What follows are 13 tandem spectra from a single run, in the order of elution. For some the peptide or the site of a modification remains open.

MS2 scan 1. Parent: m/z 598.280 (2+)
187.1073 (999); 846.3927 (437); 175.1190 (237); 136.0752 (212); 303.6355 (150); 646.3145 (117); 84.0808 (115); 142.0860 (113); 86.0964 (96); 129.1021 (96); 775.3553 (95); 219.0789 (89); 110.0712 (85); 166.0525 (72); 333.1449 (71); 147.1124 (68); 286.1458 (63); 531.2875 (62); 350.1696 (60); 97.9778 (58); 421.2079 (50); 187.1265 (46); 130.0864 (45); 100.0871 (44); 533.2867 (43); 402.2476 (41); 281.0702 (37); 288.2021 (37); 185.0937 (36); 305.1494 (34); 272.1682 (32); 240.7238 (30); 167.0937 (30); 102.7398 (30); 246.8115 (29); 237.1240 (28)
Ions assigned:
mz,ion
175.1190,y1+
402.2476,y3+
531.2875,y4+
646.3145,y5+
775.3553,y6+
846.3927,y7+
350.1696,b2+
421.2079,b3+
333.1449,b5++
286.1458,y2-NH3+
136.0752,Imm-Y
What it could be:
* YK(+58.01)AEDEVQR: 75%
* something unlisted: 25%

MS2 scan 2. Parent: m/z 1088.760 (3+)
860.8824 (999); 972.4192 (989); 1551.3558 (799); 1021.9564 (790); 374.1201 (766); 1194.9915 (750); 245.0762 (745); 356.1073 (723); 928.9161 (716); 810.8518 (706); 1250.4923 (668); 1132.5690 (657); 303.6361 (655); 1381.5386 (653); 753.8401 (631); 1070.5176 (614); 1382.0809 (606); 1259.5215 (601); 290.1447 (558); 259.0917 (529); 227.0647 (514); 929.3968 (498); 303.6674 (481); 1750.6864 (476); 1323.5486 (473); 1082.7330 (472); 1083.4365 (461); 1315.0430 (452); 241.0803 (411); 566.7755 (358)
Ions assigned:
mz,ion
290.1447,y2+
1132.5690,y9+
566.7755,y9++
810.8518,y13++
928.9161,y15++
972.4192,y16++
1021.9564,y17++
1323.5486,y22++
245.0762,b2+
374.1201,b3+
1250.4923,y21-NH3++
1315.0430,y22-NH3++
227.0647,b2-H2O+
356.1073,b3-H2O+
1082.7330,precursor-NH3+++
241.0803,internal-EE-H2O
259.0917,internal-EE
What it could be:
* EDEEDEEDDDVSHVDEEDC(+57.02)LGVQREDR at M+1: 90%

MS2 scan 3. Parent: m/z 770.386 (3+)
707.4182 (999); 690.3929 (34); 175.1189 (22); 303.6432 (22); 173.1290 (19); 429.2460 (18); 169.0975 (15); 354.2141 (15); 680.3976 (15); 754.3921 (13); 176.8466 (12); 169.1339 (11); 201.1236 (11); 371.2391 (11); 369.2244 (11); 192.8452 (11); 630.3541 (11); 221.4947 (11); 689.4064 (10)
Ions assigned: -
What it could be: unidentified

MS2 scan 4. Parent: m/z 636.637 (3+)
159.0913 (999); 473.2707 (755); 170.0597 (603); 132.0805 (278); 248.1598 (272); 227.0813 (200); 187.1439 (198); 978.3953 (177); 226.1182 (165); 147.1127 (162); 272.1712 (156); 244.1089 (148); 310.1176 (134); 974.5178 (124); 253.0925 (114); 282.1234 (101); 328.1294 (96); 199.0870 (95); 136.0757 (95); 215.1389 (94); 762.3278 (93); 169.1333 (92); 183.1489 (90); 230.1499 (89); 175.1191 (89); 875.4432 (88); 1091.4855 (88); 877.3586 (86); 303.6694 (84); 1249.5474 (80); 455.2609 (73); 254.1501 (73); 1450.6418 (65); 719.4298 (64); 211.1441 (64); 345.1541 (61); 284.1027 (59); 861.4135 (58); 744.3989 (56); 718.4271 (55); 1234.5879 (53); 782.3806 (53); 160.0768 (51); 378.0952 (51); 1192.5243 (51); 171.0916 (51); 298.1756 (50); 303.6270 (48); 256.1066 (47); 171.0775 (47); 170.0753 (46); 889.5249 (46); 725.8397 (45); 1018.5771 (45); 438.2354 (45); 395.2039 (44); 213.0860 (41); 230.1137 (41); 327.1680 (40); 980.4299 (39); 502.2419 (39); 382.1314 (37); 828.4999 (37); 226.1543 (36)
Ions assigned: -
What it could be: unknown

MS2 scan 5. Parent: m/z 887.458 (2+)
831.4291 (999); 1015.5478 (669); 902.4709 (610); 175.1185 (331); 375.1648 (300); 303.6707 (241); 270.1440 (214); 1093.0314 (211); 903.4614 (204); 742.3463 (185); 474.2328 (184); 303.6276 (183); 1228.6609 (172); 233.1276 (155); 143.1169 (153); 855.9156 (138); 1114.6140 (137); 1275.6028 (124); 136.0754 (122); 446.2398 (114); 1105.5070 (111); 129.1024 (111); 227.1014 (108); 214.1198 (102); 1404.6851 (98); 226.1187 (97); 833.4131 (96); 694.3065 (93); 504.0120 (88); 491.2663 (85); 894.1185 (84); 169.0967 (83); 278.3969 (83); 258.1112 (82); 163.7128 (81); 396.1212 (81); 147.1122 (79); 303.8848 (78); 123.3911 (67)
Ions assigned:
mz,ion
175.1185,y1+
831.4291,y8+
902.4709,y9+
1015.5478,y10+
1114.6140,y11+
1228.6609,y12+
474.2328,y5-NH3+
742.3463,b7-NH3+
143.1169,a2+
169.0967,internal-AP
214.1198,internal-NV
375.1648,internal-PYN
136.0754,Imm-Y
What it could be:
* GLDPYNVLAPK(+58.01)GASGTR: 35%
* something unlisted: 65%

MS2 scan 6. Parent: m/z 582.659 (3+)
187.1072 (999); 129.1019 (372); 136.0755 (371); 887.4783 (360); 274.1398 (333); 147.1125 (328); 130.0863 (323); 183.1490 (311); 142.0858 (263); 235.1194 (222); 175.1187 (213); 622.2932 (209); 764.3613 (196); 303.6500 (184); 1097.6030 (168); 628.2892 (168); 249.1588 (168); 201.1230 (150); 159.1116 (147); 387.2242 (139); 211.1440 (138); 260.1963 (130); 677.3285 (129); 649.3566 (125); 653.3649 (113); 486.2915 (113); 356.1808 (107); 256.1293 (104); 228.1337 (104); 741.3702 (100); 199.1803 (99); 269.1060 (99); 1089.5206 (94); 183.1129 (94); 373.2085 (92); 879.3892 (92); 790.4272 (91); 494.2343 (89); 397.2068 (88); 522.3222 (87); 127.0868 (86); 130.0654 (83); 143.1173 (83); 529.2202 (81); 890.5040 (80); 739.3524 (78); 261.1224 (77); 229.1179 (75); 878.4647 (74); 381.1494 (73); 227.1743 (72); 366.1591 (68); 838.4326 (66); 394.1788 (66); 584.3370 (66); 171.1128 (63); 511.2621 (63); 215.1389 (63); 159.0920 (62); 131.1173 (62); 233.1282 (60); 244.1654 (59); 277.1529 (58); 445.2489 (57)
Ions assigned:
mz,ion
147.1125,y1+
260.1963,y2+
522.3222,y4+
653.3649,y5+
790.4272,y6+
887.4783,y7+
187.1072,b2+
373.2085,b3+
486.2915,b4+
649.3566,b5+
129.1019,y1-H2O+
130.0863,y1-NH3+
356.1808,b3-NH3+
159.1116,a2+
366.1591,internal-PHM
387.2242,internal-SK(+58.01)I
394.1788,internal-MYV
529.2202,internal-PHMY
628.2892,internal-PHMYV
741.3702,internal-PHMYVI
136.0755,Imm-Y
What it could be:
* VSK(+58.01)IYPLPHMYVIK: 75%
* something unlisted: 25%

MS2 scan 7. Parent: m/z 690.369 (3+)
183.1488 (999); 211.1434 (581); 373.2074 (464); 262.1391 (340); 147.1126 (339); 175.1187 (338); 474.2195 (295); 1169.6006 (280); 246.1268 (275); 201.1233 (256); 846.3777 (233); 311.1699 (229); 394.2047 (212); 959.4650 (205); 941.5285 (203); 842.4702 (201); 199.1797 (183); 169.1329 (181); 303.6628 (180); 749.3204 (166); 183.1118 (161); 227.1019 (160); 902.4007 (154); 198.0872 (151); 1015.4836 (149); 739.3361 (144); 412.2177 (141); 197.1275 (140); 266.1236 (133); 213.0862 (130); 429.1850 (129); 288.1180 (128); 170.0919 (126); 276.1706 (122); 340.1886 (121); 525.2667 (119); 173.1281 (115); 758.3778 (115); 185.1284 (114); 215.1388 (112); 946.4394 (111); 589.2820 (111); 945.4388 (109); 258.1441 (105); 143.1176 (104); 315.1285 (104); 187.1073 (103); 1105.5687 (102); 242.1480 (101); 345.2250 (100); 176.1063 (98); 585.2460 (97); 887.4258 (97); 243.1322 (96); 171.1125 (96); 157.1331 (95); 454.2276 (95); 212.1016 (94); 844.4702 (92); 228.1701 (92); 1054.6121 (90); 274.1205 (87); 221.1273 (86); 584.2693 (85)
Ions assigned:
mz,ion
147.1126,y1+
262.1391,y2+
474.2195,y4+
739.3361,y6+
902.4007,y7+
1015.4836,y8+
228.1701,b2+
258.1441,b5++
941.5285,b9+
1054.6121,b10+
584.2693,y5-H2O+
585.2460,y5-NH3+
211.1434,b2-NH3+
288.1180,internal-TEG
429.1850,internal-YHQ
What it could be:
* KVTEGLVDVILYHQPDDK: 99%
Looks chimeric with: PLENAVFKPILGAESEPEK (3+, m/z 690.04): b3+ 340.1886, y3+ 373.2074, b4+ 454.2276, b5+ 525.2667, y5+ 589.2820, y8+ 846.3777, y9+ 959.4650, y11+ 1169.6006

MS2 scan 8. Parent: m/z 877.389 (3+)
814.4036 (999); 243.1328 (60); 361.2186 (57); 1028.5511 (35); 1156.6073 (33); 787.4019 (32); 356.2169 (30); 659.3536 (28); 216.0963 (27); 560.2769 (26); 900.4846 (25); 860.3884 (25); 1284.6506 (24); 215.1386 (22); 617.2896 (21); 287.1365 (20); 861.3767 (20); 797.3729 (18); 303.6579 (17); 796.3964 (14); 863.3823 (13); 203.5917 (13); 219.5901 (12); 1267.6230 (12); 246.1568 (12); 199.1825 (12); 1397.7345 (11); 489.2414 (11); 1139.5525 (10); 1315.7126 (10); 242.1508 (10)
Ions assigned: -
What it could be: unassigned

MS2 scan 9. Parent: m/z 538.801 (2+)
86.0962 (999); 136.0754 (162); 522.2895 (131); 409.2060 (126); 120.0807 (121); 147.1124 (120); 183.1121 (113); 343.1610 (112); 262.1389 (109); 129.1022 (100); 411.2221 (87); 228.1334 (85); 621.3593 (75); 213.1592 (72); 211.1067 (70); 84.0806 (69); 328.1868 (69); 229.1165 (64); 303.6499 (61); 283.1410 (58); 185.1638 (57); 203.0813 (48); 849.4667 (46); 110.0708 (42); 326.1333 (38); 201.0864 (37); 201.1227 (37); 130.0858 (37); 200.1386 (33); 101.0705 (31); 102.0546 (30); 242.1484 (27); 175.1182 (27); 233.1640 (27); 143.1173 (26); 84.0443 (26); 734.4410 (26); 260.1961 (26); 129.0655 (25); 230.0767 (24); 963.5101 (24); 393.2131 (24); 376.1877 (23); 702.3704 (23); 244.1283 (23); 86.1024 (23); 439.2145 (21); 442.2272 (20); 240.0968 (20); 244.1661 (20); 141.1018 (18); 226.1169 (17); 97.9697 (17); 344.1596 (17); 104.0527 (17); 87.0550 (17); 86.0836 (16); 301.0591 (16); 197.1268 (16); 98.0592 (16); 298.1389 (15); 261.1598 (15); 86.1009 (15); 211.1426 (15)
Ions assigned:
mz,ion
147.1124,y1+
262.1389,y2+
409.2060,y3+
522.2895,y4+
621.3593,y5+
734.4410,y6+
849.4667,y7+
963.5101,y8+
228.1334,b2+
343.1610,b3+
129.1022,y1-H2O+
130.0858,y1-NH3+
244.1283,y2-H2O+
211.1067,b2-NH3+
326.1333,b3-NH3+
439.2145,b4-NH3+
200.1386,a2+
185.1638,internal-LV-CO
201.1227,internal-N(+0.98)L-CO
213.1592,internal-LV
229.1165,internal-N(+0.98)L
230.0767,internal-NN(+0.98)
233.1640,internal-LF-CO
261.1598,internal-LF
328.1868,internal-N(+0.98)LV
376.1877,internal-LFD
442.2272,internal-NN(+0.98)LV
84.0806,Imm-K-NH3
86.0962,Imm-L/I
87.0550,Imm-N
120.0807,Imm-F
What it could be:
* LNN(+0.98)LVLFDK: 98%

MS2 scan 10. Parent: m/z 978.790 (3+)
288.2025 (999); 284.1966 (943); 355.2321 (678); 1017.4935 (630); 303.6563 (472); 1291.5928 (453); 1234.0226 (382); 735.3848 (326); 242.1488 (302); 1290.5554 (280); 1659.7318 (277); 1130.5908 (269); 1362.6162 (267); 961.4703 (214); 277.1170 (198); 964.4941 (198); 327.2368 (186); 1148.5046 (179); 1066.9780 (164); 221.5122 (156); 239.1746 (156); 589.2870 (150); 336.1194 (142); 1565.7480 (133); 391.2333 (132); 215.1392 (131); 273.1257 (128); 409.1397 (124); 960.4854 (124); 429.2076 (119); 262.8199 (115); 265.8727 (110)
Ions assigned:
mz,ion
288.2025,y2+
589.2870,y5+
960.4854,y9+
1017.4935,y10+
1130.5908,y11+
1234.0226,y22++
1290.5554,y23++
284.1966,b3+
355.2321,b4+
1066.9780,b20++
327.2368,a4+
242.1488,internal-ALG
336.1194,internal-GDY
What it could be:
* GLLALGDYMN(+0.98)VQC(+57.02)HAC(+57.02)IGGTNVGEDIR: 20%
* GLLALGDYMNVQ(+0.98)C(+57.02)HAC(+57.02)IGGTNVGEDIR: 10%
* something unlisted: 70%
The peaks do not settle the modification site.

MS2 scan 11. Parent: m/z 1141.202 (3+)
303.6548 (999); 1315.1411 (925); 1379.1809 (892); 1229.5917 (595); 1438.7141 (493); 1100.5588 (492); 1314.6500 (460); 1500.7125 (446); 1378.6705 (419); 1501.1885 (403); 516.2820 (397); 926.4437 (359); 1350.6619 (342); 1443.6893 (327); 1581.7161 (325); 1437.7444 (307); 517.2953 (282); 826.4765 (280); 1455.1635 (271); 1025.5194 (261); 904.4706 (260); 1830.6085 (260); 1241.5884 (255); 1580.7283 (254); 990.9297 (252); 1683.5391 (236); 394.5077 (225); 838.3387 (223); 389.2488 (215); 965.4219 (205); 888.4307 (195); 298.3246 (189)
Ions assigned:
mz,ion
389.2488,y3+
1437.7444,y12+
904.4706,y15++
1229.5917,y21++
1314.6500,y23++
1378.6705,y25++
1500.7125,y27++
1580.7283,y28++
1315.1411,y23++ 13C
1379.1809,y25++ 13C
What it could be:
* FLC(+57.02)DEGAGISGDYIDRVDEPLSC(+57.02)SYVLTIR at M+1: 35%
* something unlisted: 65%

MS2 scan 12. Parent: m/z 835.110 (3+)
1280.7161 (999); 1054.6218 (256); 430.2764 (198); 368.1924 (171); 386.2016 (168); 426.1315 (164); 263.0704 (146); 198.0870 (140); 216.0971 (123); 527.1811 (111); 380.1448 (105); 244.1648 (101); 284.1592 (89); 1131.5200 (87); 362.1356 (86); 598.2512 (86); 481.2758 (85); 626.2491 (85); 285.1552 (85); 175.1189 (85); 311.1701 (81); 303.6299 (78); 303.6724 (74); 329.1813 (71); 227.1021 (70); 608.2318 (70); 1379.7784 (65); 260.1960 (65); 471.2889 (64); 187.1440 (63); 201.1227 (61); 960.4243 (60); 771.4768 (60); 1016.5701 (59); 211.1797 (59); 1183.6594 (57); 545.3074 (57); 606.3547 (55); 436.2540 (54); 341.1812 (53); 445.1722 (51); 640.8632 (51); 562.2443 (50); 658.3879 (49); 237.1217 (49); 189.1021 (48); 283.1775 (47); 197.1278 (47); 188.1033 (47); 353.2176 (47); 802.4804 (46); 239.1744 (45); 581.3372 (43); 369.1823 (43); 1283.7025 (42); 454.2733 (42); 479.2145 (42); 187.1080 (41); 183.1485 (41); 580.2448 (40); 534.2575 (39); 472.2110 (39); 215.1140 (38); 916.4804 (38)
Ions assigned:
mz,ion
175.1189,y1+
430.2764,y4+
545.3074,y5+
658.3879,y6+
771.4768,y7+
1054.6218,y9+
1183.6594,y10+
1280.7161,y11+
640.8632,y11++
1379.7784,y12+
285.1552,b3+
386.2016,b4+
368.1924,b4-H2O+
481.2758,b5-H2O+
188.1033,internal-NT-CO
197.1278,internal-VP
198.0870,internal-NT-H2O
201.1227,internal-VT
216.0971,internal-NT
227.1021,internal-PE
263.0704,internal-DM(+15.99)
284.1592,internal-PK(+58.01)
311.1701,internal-INT-H2O
329.1813,internal-INT
362.1356,internal-DM(+15.99)V
380.1448,internal-TYD
426.1315,internal-YDM(+15.99)
479.2145,internal-VTYD
527.1811,internal-TYDM(+15.99)
What it could be:
* GINTLVTYDM(+15.99)VPEPK(+58.01)IIDAALR: 75%
* something unlisted: 25%

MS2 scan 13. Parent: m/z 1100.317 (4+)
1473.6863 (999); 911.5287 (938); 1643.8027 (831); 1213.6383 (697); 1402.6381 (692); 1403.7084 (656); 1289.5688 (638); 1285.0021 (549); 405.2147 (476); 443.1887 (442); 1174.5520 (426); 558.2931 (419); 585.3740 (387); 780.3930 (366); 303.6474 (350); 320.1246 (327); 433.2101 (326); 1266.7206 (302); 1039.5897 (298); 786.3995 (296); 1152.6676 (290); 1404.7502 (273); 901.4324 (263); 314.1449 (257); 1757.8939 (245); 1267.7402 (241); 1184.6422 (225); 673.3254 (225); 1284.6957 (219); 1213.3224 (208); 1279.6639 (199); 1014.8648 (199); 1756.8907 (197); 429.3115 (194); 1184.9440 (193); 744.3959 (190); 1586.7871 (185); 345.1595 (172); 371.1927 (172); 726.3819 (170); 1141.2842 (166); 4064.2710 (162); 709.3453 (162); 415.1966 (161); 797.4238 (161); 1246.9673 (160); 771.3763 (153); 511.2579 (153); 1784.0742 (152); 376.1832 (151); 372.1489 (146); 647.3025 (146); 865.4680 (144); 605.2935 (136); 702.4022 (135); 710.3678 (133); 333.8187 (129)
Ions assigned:
mz,ion
585.3740,y5+
911.5287,y8+
1039.5897,y9+
1152.6676,y10+
1266.7206,y11+
702.4022,y12++
1141.2842,y30+++
433.2101,b4+
415.1966,b4-H2O+
1403.7084,b25-H2O++
405.2147,a4+
320.1246,internal-GDF
What it could be:
* IGDFIDVSEGPLIPRTSIC(+57.02)FQYEVSAVHNLQPTQPSLIR at M+1: 55%
* something unlisted: 45%

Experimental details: The study's record names Caenorhabditis elegans and Homo sapiens. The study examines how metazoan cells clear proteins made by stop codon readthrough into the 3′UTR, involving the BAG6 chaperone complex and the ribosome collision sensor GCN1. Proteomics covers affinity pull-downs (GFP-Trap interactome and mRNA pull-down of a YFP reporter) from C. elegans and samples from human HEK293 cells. Cleaved with trypsin. Acquired on Q Exactive HF with HCD.